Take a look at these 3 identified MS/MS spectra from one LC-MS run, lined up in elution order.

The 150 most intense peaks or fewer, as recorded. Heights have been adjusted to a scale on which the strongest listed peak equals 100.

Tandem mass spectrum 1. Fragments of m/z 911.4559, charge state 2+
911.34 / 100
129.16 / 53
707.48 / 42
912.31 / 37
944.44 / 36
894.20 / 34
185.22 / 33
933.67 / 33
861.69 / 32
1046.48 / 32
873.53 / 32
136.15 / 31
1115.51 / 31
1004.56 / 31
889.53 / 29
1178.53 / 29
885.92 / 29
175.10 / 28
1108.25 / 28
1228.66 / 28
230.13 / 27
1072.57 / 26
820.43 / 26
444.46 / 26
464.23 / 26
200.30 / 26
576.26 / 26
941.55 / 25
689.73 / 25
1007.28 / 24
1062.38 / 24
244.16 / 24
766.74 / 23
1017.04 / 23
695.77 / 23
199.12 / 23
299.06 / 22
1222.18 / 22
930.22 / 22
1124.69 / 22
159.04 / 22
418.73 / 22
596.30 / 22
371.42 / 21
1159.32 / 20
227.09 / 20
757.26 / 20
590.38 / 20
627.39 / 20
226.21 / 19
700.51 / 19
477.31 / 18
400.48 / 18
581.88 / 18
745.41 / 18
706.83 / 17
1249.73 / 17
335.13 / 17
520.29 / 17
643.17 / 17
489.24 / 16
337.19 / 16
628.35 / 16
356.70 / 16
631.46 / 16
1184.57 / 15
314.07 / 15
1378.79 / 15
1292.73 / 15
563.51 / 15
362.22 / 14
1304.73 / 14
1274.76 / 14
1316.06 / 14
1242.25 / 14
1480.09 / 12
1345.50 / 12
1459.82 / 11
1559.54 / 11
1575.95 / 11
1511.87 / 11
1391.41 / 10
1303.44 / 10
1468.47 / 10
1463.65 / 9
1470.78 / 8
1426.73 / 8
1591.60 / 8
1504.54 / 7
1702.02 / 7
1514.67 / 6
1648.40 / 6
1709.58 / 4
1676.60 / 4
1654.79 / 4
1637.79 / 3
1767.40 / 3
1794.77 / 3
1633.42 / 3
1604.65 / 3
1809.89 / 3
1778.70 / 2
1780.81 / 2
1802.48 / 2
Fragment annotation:
  362.22 y3
  477.31 y4
  576.26 y5
  707.48 y6
  820.43 y7
  933.67 y8
  1004.56 y9
  1304.73 y12
  1637.79 y15
  185.22 b2
  314.07 b3
  371.42 b4
  889.53 b9
  1115.51 b11
  129.16 y1-H2O
Candidate sequences:
#1 IAEGFNDAALIMVDNTK [99%]
Molecular formula: C79H128N20O27S; Calculated monoisotopic mass: 1820.8978 Da; Explained intensity: 19%; Protein: MPN domain-containing protein (XELAEV_18022678mg, A0A974D2V8); Neutral mass: 1820.897 Da; Stretches of unproven order: I1-A2, N6-A8, N15-K17

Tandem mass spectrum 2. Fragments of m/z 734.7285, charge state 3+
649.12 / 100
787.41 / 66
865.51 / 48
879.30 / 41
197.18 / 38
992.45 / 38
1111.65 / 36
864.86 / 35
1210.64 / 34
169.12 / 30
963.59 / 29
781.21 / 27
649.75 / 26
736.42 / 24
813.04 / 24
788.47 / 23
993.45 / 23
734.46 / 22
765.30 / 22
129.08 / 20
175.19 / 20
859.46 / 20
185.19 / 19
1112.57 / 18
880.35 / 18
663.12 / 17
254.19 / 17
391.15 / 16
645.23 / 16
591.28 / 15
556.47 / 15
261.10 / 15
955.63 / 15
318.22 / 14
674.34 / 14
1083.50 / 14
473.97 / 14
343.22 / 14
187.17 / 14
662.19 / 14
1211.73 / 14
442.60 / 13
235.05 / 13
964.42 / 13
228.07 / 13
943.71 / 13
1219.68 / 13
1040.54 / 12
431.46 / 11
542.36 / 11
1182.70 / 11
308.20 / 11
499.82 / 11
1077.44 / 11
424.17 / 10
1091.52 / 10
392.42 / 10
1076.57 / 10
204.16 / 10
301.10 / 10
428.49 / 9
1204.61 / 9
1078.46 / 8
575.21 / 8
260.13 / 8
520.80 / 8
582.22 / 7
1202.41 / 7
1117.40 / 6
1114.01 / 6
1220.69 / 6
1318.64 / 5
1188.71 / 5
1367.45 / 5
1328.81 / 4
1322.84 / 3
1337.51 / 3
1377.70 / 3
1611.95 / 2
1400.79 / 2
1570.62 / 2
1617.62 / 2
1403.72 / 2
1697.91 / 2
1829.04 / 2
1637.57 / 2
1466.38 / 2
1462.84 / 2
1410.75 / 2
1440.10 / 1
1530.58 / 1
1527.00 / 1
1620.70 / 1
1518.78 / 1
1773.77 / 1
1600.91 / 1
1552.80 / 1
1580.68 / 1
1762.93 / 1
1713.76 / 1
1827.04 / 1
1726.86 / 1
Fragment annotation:
  204.16 y2
  261.10 y3
  591.28 y6
  662.19 y7
  765.30 y8
  879.30 y9
  992.45 y10
  1091.52 y11
  582.22 y12 2+
  1219.68 y13
  1318.64 y14
  674.34 b6
  787.41 b7
  1040.54 b10
  520.80 b10 2+
  1111.65 b11
  556.47 b11 2+
  1210.64 b12
  1611.95 b16
  1726.86 b17
  129.08 y1-H2O
  187.17 y2-NH3
  645.23 y7-NH3
  788.47 b7 iso1
  880.35 y9 iso1
  993.45 y10 iso1
  1112.57 b11 iso1
  1211.73 b12 iso1
  1220.69 y13 iso1
Candidate sequences:
#1 FRISLGLPVGAVINCADNTGGK [99%]
Molecular formula: C96H160N28O29S; Calculated monoisotopic mass: 2201.1627 Da; Explained intensity: 38%; Protein: Large ribosomal subunit protein uL14 (rpl23.S, Q6GNH1); Neutral mass: 2201.164 Da; Stretches of unproven order: F1-G6, N18-T19, G21-K22

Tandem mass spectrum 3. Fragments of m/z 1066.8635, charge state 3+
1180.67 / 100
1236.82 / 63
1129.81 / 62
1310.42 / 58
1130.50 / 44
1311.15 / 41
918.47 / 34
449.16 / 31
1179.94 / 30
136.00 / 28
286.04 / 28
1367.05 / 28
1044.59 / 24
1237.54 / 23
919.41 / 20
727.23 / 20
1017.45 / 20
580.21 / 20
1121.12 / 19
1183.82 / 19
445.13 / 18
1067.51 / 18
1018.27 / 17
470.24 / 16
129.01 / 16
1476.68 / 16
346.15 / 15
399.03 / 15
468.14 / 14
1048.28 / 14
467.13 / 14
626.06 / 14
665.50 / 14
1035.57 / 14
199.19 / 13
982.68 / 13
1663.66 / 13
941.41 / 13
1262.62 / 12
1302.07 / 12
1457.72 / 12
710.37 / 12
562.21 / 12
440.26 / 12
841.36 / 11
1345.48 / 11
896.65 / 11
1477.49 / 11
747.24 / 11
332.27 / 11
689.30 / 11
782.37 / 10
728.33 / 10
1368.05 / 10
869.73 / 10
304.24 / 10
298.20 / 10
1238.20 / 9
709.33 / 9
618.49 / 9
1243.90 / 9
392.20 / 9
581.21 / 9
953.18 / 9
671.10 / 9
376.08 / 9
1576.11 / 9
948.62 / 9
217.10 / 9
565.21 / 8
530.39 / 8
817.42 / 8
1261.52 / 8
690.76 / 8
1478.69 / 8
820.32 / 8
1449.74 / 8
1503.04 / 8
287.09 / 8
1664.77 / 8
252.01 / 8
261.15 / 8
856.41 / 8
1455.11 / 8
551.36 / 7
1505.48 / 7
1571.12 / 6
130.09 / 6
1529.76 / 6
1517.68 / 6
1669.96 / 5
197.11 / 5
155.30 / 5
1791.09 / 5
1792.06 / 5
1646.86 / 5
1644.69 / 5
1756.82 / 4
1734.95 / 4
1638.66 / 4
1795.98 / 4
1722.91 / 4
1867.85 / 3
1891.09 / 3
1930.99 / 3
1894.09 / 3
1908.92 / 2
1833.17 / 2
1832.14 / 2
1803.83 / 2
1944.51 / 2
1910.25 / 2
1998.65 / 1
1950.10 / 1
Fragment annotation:
  332.27 y4
  445.13 y5
  689.30 y7
  817.42 y8
  918.47 y9
  1017.45 y10
  1261.52 y12
  1476.68 y14
  1129.81 y22 2+
  1179.94 y23 2+
  1236.82 y24 2+
  1310.42 y25 2+
  1367.05 y26 2+
  217.10 b2
  467.13 b4
  580.21 b5
  727.23 b6
  941.41 b8
  1722.91 b16
  129.01 y1-H2O
  1644.69 y16-H2O
  286.04 b3-H2O
  449.16 b4-H2O
  562.21 b5-H2O
  709.33 b6-H2O
  1311.15 b24-H2O 2+
  1517.68 b29-H2O 2+
  136.00 imm. Y
  581.21 b5 iso1
  728.33 b6 iso1
  919.41 y9 iso1
  1477.49 y14 iso1
Candidate sequences:
#1 DTSYLFITGPDVVKSVTNEDVTQEDLGGAK [99%]
Molecular formula: C139H220N34O52; Calculated monoisotopic mass: 3197.5616 Da; Explained intensity: 44%; Neutral mass: 3197.569 Da; Stretches of unproven order: D1-T2, S3-Y4, G9-V16, T17-N18, E19-D20, E24-D25, G27-K30

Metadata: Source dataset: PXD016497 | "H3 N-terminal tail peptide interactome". The origin of the sample is Xenopus laevis. Cleaved with trypsin. For these measurements the instrument was Orbitrap Fusion and fragmentation was done by HCD. Fragments were measured at unit resolution, so match them within 0.5 m/z.